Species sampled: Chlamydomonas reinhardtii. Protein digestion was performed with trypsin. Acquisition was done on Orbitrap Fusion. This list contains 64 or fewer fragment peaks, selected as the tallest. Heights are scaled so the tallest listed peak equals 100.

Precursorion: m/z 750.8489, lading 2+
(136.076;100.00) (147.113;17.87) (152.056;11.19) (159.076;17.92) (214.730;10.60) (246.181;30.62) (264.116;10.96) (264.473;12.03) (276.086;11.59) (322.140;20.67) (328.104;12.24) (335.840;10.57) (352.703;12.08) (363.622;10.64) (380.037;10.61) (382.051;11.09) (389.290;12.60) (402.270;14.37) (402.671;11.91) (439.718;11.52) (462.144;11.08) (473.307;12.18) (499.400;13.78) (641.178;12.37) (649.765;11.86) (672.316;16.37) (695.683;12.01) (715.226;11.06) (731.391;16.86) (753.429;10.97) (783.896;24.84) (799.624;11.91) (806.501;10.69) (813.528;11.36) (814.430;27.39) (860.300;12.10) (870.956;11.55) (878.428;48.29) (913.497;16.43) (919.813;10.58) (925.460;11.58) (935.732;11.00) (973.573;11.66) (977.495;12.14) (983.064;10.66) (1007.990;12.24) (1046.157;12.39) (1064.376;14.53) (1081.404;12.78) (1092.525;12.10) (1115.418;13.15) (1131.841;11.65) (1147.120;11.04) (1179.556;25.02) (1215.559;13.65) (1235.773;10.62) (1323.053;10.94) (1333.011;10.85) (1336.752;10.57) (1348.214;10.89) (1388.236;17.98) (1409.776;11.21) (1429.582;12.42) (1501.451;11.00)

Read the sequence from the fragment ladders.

The precursor, m/z 750.8489 with charge state 2+, has neutral mass 1499.683 Da.

y series | from C-terminus | start H2O + H+ (19.018):
y1 147.113: +128.095 = K
y2 246.181: +99.068 = V
y 402.270: +156.089 = a gap (could be R, or G + V, in either order)
y 473.307: +71.037 = A
y 731.391: +258.084 = perhaps E + E
y 878.428: +147.037 = M(+15.99)
y 977.495: +99.067 = V
y 1092.525: +115.030 = D
y 1179.556: +87.031 = S
Remainder from the last y ion to MH+: 321.13 = a gap, not read here

Reading from the N-terminal end, the b series starts at a proton (1.007):
b2 159.076: +158.069 = a gap (could be A + S, or G + T, in either order)
b3 322.140: +163.064 = Y

That gives <gap 158.069>YSDVM(+15.99)<gap 258.084>A<gap 156.089>VK; these steps do not settle the rest.

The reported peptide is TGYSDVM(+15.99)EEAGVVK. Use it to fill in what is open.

Gap 158.069 -> TG (158.069)
Gap 258.084 -> EE (258.085)
Gap 156.089 -> GV (156.090)
The whole peptide comes to 1499.681 Da, against 1499.683 measured.

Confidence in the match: confident, 99%
Fragment assignments:
m/z 136.076: imm Y
m/z 878.428: y8
m/z 246.181: y2
m/z 814.430: y8-CH4SO
m/z 1179.556: y11
m/z 322.140: b3
m/z 159.076: b2
m/z 147.113: y1
m/z 731.391: y7
m/z 913.497: y9-CH4SO
m/z 402.270: y4
m/z 1081.404: b10-H2O
m/z 473.307: y5
m/z 977.495: y9
m/z 1092.525: y10
m/z 439.718: y8²⁺